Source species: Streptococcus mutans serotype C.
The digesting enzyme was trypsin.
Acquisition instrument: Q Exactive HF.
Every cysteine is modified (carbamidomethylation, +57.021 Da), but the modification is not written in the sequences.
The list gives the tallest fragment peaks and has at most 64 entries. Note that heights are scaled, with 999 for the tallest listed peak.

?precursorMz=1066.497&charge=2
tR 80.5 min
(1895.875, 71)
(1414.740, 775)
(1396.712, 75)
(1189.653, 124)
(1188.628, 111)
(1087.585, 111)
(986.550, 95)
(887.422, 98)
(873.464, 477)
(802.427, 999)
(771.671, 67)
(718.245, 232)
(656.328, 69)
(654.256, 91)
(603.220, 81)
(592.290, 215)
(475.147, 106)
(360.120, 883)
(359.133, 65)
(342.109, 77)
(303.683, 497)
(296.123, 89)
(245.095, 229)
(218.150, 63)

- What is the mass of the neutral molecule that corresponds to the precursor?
  2130.979 Da. Working: subtract the proton mass 1.00728 from the m/z, then multiply by 2.

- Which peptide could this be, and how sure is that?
  WGDPM[Oxidation]DPETTLAPLSSAEAK
ID confidence: very strong, 99%

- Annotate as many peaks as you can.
  218.150	y2
592.290	y6
802.427	y8
873.464	y9
986.550	y10
1087.585	y11
1188.628	y12
1414.740	y14
887.422	y17²⁺
359.133	b3
603.220	b5
718.245	b6
1396.712	y14-H2O
245.095	int(PM[Oxidation])
360.120	int(DPM[Oxidation])
475.147	int(DPM[Oxidation]D)

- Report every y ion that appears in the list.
  y2, y6, y8, y9, y10, y11, y12, y14 and y17.